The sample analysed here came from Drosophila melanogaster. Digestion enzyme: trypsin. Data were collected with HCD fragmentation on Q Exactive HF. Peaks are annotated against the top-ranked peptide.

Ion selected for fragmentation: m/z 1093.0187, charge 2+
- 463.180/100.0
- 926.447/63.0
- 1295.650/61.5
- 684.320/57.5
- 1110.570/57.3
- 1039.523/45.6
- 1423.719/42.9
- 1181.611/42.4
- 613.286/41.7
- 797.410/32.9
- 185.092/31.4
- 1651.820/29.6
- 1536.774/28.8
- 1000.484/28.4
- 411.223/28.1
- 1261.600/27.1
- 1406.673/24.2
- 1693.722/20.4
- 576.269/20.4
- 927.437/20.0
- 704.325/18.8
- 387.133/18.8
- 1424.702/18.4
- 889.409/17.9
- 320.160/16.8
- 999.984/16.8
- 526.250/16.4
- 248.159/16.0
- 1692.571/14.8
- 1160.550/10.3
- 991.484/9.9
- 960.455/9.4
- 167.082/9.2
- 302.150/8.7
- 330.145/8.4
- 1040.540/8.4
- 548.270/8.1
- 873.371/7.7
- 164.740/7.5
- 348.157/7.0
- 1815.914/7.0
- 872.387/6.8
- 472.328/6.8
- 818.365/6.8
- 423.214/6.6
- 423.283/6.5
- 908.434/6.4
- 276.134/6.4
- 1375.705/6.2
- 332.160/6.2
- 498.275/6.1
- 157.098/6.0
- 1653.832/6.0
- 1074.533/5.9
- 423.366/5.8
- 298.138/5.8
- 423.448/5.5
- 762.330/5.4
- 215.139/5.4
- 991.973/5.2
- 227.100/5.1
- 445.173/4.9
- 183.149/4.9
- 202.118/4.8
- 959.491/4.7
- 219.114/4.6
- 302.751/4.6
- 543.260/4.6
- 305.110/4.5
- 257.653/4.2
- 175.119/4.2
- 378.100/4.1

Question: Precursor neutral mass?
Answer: 2184.023 Da, i.e. (m/z − 1.00728) × 2.

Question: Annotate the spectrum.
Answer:
248.159 y2
411.223 y3
526.250 y4
613.286 y5
684.320 y6
797.410 y7
926.447 y8
1039.523 y9
1110.570 y10
1181.611 y11
1295.650 y12
1423.719 y13
1536.774 y14
1651.820 y15
999.984 y18^2
762.330 b7
908.434 y8-H2O
1406.673 y13-NH3
991.484 y18-NH3^2
872.387 b8-H2O
873.371 b8-NH3
157.098 PS-CO internal
167.082 PS-H2O internal
185.092 PS internal
330.145 PSY-H2O internal
348.157 PSY internal
463.180 PSYD internal
576.269 PSYDL internal
704.325 PSYDLQ internal
1000.484 y18^2+i

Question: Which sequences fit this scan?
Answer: GEPSYDLQNAAIEIASDYTK
Probability: 0.99

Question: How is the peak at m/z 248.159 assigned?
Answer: m/z 248.159 represents y2, namely the last 2 residues (TK), charge 1+.